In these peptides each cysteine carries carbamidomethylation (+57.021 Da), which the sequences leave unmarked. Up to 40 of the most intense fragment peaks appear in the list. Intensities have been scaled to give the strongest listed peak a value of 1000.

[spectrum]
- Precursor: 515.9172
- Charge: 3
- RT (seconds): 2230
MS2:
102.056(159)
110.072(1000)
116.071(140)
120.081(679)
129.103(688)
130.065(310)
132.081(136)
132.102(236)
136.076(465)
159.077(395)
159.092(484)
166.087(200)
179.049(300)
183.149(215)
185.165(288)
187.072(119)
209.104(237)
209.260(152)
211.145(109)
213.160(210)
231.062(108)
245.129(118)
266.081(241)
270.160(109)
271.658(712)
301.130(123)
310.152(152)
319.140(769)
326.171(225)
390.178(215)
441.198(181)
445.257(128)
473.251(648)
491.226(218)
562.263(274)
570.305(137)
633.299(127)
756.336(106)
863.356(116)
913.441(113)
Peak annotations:
319.14  y2+ +HY
390.18  y3+ +A
491.23  y4+ +T
562.26  y5+ +A
633.30  y6+ +A
863.36  y8+ +DD
473.25  b4+
570.31  b5+ +P
913.44  b8+ +LDD
301.13  y2-H2O+
445.26  a4+
159.08  int. AS
183.15  int. PL-CO
187.07  int. DA
209.10  int. AH
211.15  int. PL
231.06  int. DD
310.15  int. TAH
326.17  int. PLD
441.20  int. PLDD
110.07  immonium H
136.08  immonium Y
159.09  immonium W
Interpretation: KASWPLDDAATAHY
Conf.: near certain
Next best: n/a
Formula: C70H100N18O22 | Mass error: +2.5 ppm | Share of listed intensity explained: 58% | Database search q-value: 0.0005

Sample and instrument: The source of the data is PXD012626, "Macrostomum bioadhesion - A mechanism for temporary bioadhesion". Organism of origin: Macrostomum lignano. Sample conditions: strain: DV1; material: tail tissue; extract: deglycosylated. Protease for the digest: Lys-N. Spectra were recorded on Q Exactive using HCD fragmentation.